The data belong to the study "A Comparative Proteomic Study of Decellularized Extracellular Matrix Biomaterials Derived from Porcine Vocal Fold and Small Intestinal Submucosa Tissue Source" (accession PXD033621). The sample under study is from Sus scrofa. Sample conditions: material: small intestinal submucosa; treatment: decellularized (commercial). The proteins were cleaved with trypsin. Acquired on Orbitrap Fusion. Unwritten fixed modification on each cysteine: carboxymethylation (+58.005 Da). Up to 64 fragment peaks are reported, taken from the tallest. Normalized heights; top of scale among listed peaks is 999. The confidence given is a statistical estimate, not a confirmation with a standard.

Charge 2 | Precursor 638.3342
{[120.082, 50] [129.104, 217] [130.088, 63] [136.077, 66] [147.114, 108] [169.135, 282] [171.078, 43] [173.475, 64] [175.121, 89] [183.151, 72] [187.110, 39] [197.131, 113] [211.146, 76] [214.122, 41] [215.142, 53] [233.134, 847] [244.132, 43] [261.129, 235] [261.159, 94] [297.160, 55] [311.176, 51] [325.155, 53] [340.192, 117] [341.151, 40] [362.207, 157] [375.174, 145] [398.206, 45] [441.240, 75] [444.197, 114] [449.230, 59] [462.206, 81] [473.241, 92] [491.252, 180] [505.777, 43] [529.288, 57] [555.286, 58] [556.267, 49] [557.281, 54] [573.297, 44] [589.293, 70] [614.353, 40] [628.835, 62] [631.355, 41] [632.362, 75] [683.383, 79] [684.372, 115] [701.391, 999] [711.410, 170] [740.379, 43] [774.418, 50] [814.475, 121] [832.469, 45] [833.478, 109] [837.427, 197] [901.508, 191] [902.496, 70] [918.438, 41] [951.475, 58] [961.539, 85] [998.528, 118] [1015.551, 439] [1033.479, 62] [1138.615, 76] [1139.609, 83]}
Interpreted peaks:
- 701.391: y(6)
- 233.134: a(2)
- 1015.551: y(9)
- 261.129: b(2)
- 129.104: y(1)-H2O
- 901.508: y(8)
- 491.252: y(4)
- 362.207: y(3)
- 375.174: b(3)
- 814.475: y(7)
- 998.528: y(9)-NH3
- 340.192: int. PIE
- 444.197: b(4)-H2O
- 197.131: b(2)-CH4SO
- 147.114: y(1)
- 261.159: y(2)
- 473.241: y(4)-H2O
- 462.206: b(4)
- 683.383: y(6)-H2O
- 211.146: int. LP
- 441.240: int. PIET
- 183.151: int. LP-CO
- 130.088: y(1)-NH3
- 555.286: int. PIETN
- 557.281: b(5)-H2O
- 311.176: b(3)-CH4SO
- 398.206: b(4)-CH4SO
- 244.132: y(2)-NH3
Match: M[+15.9949]INSLPIETNK (99%)
Modified residues: oxidation on M1 | Formula: C54H94N14O19S | Monoisotopic mass: 1274.6540 Da | Precursor error: -0.1 ppm | Intensity explained: 66% | Bond coverage: 8 of 10 | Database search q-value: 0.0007 | Residues whose order the peaks leave open: M1-I2, P6-I7